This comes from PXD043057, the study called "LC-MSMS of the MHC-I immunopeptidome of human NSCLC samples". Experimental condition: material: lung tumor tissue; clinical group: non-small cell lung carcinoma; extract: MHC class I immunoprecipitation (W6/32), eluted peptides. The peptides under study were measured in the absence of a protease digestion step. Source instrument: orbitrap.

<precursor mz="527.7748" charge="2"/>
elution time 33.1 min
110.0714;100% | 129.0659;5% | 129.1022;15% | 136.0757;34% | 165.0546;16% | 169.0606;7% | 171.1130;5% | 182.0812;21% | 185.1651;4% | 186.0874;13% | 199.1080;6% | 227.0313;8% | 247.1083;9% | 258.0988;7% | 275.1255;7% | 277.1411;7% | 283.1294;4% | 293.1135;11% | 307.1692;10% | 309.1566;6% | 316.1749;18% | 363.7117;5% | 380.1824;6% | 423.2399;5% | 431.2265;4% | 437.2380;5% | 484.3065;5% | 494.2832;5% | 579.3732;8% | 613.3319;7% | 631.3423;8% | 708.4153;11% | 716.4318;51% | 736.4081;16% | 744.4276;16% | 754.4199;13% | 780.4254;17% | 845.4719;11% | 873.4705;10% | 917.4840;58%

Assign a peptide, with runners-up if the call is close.
HHRISLEY (0.99)

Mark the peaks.
imm(H) at 110.0714 | imm(Y) at 136.0757 | y1 at 182.0812 | b2 at 275.1255 | y2-H2O at 293.1135 | b5-H2O^2+ at 307.1692 | b5^2+ at 316.1749 | b6-H2O^2+ at 363.7117 | b3 at 431.2265 | b7^2+ at 437.2380 | int HRIS at 494.2832 | b5-H2O at 613.3319 | b5 at 631.3423 | a6 at 716.4318 | b6 at 744.4276 | y6 at 780.4254 | a7 at 845.4719 | b7 at 873.4705 | y7 at 917.4840